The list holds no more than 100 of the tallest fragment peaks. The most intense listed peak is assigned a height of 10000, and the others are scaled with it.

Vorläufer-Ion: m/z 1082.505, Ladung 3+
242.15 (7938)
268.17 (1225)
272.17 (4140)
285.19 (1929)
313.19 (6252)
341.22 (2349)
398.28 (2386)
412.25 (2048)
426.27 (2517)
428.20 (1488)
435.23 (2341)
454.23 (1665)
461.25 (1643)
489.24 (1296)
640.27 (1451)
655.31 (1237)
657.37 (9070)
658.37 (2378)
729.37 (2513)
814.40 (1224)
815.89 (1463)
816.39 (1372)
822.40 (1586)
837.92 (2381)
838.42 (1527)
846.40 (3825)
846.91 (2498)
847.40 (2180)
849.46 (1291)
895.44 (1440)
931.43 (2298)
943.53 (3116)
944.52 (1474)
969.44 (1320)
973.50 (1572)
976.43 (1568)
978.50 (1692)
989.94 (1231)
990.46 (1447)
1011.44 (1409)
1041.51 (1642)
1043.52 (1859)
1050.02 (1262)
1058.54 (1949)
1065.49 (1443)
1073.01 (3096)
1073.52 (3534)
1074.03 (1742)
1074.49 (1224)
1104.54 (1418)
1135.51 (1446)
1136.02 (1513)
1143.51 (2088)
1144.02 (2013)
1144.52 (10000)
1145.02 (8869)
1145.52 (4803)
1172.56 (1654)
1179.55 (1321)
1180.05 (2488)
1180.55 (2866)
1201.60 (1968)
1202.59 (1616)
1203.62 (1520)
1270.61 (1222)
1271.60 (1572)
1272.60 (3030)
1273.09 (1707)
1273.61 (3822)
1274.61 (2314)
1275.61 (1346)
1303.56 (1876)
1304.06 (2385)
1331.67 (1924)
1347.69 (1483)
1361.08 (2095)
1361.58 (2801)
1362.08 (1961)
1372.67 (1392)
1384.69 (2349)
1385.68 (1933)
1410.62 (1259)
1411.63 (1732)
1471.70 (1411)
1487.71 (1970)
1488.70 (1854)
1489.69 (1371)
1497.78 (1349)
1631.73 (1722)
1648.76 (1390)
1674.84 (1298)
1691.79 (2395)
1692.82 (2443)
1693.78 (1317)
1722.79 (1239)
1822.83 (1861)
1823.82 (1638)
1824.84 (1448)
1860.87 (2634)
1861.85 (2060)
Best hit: none found

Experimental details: The sample comes from Homo sapiens. Conditions of this sample: strain: MCF7; material: exosomes. The spectra were recorded on Q Exactive. Fragment tolerance: 0.5 m/z.